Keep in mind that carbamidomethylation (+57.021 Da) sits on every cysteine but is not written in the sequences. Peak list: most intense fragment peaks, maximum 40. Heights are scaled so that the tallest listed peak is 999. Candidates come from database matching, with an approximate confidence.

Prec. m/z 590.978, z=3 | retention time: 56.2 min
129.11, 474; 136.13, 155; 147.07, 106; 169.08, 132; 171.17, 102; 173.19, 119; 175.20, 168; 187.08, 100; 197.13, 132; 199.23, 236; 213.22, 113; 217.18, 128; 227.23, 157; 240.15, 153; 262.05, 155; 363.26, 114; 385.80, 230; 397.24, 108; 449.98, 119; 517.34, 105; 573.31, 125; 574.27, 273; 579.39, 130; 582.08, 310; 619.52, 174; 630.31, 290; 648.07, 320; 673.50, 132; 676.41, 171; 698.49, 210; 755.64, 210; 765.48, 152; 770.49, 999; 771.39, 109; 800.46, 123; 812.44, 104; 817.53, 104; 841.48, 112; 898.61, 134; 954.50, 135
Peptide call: M[Oxidation]NNTGPLEKPVTNALR
How sure: firm
Other candidates: none close
Modified residues: oxidation on M1
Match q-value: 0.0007
Taxon: Salmonella phage
Identified fragments:
175.20: y1
262.05: b2
385.80: y7++
449.98: y8++
574.27: y5
619.52: y11++
648.07: y12++
673.50: y6
755.64: y14++
770.49: y7
771.39: y7 isotope
812.44: y15++
898.61: y8

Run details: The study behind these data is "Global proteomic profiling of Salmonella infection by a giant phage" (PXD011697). Origin (species): Salmonella phage SPN3US. Recorded for this sample: material: cells; medium: M9CA medium with glucose. Proteolysis was carried out with trypsin. Instrument for these spectra: Orbitrap Fusion Lumos. Low-resolution MS/MS; allow 0.5 m/z on fragment masses.